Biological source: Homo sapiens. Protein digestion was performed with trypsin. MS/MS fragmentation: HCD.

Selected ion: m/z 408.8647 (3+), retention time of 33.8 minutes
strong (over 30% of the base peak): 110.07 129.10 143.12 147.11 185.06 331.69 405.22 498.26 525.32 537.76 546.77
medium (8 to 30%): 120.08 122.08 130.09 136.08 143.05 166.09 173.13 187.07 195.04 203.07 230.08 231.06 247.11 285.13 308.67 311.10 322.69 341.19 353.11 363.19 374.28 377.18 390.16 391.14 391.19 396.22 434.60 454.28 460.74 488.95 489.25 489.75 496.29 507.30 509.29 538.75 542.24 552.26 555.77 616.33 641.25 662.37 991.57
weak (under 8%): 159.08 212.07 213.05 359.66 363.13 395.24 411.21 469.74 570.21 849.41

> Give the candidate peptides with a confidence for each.
#1 DNGEFHALGHK (99%)

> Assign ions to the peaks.
m/z 498.26: y9(2+)
m/z 405.22: y7(2+)
m/z 129.10: y1-H2O
m/z 525.32: y5
m/z 110.07: H immonium
m/z 147.11: y1
m/z 331.69: y6(2+)
m/z 546.77: y10-NH3(2+)
m/z 285.13: internal FH
m/z 460.74: y8-H2O(2+)
m/z 454.28: y4
m/z 130.09: y1-NH3
m/z 120.08: F immonium
m/z 341.19: y3
m/z 489.25: y9-H2O(2+)
m/z 230.08: b2
m/z 662.37: y6
m/z 187.07: internal GE
m/z 159.08: internal GE-CO
m/z 213.05: b2-NH3
m/z 469.74: y8(2+)
m/z 212.07: b2-H2O

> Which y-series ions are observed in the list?
y1, y3, y4, y5, y6, y7, y8 and y9.

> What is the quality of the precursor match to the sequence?
The error is +3.2 ppm relative to the theoretical m/z of 408.8634.

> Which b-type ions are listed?
b2.

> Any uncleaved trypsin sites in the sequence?
The peptide contains none.